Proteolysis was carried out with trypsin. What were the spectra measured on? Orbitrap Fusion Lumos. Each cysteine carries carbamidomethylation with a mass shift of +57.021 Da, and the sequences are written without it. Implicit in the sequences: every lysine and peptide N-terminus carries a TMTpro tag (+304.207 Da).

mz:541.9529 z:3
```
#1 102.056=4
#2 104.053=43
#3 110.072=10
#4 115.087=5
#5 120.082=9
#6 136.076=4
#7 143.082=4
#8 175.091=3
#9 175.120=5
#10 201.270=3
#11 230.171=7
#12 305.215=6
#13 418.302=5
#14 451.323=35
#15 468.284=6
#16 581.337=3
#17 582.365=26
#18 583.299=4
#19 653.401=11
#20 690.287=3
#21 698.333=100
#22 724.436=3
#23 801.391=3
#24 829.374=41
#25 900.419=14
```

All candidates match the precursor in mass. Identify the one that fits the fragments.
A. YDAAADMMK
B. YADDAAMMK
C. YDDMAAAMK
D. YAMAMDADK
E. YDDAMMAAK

Answer: C, YDDMAAAMK. Number of matched b and y ions: 4 for A, 3 for B, 9 for C, 2 for D and 6 for E.

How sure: confident, 99%
Assigned peaks:
| m/z | ion |
|---|---|
| 104.053 | imm(M) |
| 115.087 | int AA-CO |
| 136.076 | imm(Y) |
| 143.082 | int AA |
| 305.215 | intact tag |
| 451.323 | y_1 |
| 468.284 | b_1 |
| 582.365 | y_2 |
| 583.299 | b_2 |
| 653.401 | y_3 |
| 698.333 | b_3 |
| 724.436 | y_4 |
| 829.374 | b_4 |
| 900.419 | b_5 |